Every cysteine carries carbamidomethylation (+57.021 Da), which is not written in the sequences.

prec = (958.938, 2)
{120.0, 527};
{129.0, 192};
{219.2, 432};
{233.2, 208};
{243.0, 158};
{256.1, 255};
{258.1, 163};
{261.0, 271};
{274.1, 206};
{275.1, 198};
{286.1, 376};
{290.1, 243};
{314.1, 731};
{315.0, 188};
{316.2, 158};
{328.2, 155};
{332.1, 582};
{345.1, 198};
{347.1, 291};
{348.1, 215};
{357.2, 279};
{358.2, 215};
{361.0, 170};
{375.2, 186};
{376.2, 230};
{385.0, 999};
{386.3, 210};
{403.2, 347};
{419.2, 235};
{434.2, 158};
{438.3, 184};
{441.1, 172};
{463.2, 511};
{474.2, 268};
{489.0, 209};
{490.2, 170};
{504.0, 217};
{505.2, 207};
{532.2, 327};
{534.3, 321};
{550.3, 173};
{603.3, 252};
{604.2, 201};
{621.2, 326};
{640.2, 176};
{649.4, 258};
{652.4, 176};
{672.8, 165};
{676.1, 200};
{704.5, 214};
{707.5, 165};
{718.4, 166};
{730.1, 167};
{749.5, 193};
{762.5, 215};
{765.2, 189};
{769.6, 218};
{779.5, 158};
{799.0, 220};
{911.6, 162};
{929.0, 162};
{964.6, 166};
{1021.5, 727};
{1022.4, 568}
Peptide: EMAAFAQFGSDLDASTQK - almost certain, 99%
Chemical formula: C82H125N21O30S
Matched intensity: 42%
Bond coverage: 13 of 17
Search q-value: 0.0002
Stretches of unproven order: E1-M2, Q7-F8, S10-D11, Q17-K18
Annotation: imm(F) = 120.0, b2-H2O = 243.0, b2 = 261.0, y2 = 275.1, b3-H2O = 314.1, b3 = 332.1, a4 = 375.2, y3 = 376.2, b4 = 403.2, y4 = 463.2, b5-H2O = 532.2, y5 = 534.3, b5 = 550.3, b6-H2O = 603.3, b6 = 621.2, y6 = 649.4, y7 = 762.5, y9 = 964.6, y10 = 1021.5, y10 M+1 = 1022.4

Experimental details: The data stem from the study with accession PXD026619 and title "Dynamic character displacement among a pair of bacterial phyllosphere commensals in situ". Species listed for the study: Rhizobium sp. Leaf68 and Sphingomonas sp. Leaf257. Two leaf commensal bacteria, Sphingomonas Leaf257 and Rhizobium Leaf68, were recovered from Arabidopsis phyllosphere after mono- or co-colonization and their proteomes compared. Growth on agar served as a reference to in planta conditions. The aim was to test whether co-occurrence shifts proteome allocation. The peptides come from proteins digested with trypsin. The peptide ions were fragmented by HCD; the mass spectrometer was Orbitrap Fusion. Fragments were measured at unit resolution, so match them within 0.5 m/z.